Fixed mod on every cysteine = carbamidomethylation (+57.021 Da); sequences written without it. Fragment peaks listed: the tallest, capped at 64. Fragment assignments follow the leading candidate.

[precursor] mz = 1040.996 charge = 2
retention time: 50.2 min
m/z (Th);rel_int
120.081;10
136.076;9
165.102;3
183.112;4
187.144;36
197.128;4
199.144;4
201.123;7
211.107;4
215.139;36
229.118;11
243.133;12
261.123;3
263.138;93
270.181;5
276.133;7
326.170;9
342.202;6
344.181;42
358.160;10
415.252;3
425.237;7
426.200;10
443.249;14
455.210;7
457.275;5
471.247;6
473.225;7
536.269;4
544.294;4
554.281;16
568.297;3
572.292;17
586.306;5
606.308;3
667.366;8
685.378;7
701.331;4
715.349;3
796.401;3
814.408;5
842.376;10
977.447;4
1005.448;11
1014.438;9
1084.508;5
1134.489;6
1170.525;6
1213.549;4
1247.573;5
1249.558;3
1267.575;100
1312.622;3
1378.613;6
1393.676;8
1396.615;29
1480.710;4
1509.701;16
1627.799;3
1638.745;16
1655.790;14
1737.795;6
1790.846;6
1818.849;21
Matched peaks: 120.081: imm(F), 136.076: imm(Y), 187.144: a2+, 197.128: b2-H2O+, 201.123: internal EV-CO, 211.107: internal EV-H2O, 215.139: b2+, 229.118: internal EV, 243.133: internal LE, 261.123: internal YP, 263.138: y2+, 326.170: b3-H2O+, 342.202: internal LEV, 344.181: b3+, 358.160: internal EVE, 415.252: a4+, 425.237: b4-H2O+, 426.200: y3+, 443.249: b4+, 471.247: internal LEVE, 544.294: a5+, 554.281: b5-H2O+, 572.292: b5+, 667.366: b6-H2O+, 685.378: b6+, 796.401: b7-H2O+, 1014.438: y8+, 1170.525: y10+, 1249.558: y11-H2O+, 1267.575: y11+, 1378.613: y12-H2O+, 1396.615: y12+, 1509.701: y13+, 1627.799: a15+, 1638.745: y14+, 1655.790: b15+, 1818.849: b16+
Possible sequences:
1) TLEVEIEPGVRDGMEYPF - 99%
Modified residues: none
Elemental formula: C93H141N21O31S
Matched intensity: 81%
From protein: DnaJ homolog subfamily B member 11 (DNAJB11, Q9UBS4)
Residues: 207-224
Organism: Homo sapiens

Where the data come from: Material from Homo sapiens was analysed. Peptides were fragmented with HCD.